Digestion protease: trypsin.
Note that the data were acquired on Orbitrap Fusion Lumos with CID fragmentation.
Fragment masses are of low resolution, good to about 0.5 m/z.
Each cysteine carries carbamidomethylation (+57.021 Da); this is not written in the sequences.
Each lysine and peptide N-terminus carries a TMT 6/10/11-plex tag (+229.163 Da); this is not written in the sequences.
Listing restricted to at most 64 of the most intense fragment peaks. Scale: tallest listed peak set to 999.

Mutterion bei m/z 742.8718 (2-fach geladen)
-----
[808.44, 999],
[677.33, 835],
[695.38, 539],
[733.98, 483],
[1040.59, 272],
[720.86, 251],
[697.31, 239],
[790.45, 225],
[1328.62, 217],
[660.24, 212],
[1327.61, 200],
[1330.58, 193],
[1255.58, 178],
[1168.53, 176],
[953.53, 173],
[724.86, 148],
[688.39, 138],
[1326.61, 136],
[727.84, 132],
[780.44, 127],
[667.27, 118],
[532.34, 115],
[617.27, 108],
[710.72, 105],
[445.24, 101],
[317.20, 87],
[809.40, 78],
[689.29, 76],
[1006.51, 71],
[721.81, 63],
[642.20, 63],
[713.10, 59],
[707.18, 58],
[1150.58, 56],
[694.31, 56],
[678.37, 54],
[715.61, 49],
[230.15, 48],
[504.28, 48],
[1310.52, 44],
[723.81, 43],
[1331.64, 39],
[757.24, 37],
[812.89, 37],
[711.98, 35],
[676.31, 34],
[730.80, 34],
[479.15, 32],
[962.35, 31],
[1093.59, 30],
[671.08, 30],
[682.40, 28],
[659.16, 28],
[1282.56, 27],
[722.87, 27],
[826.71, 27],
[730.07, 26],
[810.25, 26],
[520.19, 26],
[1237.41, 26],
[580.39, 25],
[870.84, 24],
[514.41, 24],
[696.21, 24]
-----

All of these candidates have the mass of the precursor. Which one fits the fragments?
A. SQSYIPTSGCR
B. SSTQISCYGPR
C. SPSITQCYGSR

Best fit: A
Matching b and y ions: 16 for A, 3 for B and 5 for C.

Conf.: confident, 99%
Ion assignments:
- b1, 317.20
- b2, 445.24
- y4, 479.15
- a3, 504.28
- b3-H2O, 514.41
- b3, 532.34
- y5, 580.39
- y6-NH3, 660.24
- y6, 677.33
- b4, 695.38
- b4+i, 696.21
- p-H2O^2, 733.98
- a5, 780.44
- y7, 790.45
- b5, 808.44
- b5+i, 809.40
- y8, 953.53
- b7, 1006.51
- y9, 1040.59
- b8, 1093.59
- y10, 1168.53
- b10, 1310.52